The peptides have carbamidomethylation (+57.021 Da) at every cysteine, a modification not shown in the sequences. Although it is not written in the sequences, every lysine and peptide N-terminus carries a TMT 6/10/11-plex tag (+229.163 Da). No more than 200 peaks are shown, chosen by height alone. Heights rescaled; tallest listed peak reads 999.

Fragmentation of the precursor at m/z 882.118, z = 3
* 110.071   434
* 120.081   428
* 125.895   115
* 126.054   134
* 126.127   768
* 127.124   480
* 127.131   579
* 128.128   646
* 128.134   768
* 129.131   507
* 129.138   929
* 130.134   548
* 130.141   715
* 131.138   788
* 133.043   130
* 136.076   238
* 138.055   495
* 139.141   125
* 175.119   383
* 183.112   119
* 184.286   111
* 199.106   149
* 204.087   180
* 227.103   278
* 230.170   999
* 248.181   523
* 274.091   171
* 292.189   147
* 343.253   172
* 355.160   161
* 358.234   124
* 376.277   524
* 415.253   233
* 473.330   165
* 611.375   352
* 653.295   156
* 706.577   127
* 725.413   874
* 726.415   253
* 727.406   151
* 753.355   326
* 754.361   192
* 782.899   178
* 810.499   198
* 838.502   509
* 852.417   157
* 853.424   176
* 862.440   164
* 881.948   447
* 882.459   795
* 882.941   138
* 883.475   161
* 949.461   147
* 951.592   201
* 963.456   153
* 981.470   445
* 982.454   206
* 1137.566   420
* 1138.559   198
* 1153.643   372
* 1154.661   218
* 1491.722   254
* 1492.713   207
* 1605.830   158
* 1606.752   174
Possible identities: {"QGPVNLLSDPEQGVEVTGQYER": "secure, 99%"}
Mods: only the fixed ones
Monoisotopic mass: 2643.3343 Da
Intensity explained: 64%
Bonds covered: 13 of 21
Taxon: Homo sapiens
Measured neutral mass: 2643.332 Da
Order not shown by the fragments: P3-V4, P10-Q12, G13-V14, T17-E21
Peak labels:
mz,ion
126.127,tag reporter
127.124,tag reporter
127.131,tag reporter
128.128,tag reporter
128.134,tag reporter
129.131,tag reporter
129.138,tag reporter
130.134,tag reporter
130.141,tag reporter
131.138,tag reporter
136.076,imm. Y
175.119,y1
227.103,internal-PE
230.170,cleaved tag
358.234,b1
415.253,b2
611.375,b4
725.413,b5
726.415,b5 isotope
753.355,y6
754.361,y6 isotope
838.502,b6
852.417,y7
951.592,b7
963.456,y8-H2O
981.470,y8
1137.566,y10
1153.643,b9
1491.722,y13
1492.713,y13 isotope
1606.752,y14

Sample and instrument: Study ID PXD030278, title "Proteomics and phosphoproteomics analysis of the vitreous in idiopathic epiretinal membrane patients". The analysed material came from Homo sapiens. The study characterizes the vitreous proteome and phosphoproteome of patients with idiopathic epiretinal membrane, compared with patients with idiopathic macular hole as controls, to find fibrosis-related biomarkers and therapeutic targets. Samples were TMT-labelled and pooled, with parallel reaction monitoring used for verification. Recorded for this sample: material: vitreous humor. Peptides were generated by digestion with trypsin. Instrument: Orbitrap Exploris 480 (fragmentation by HCD).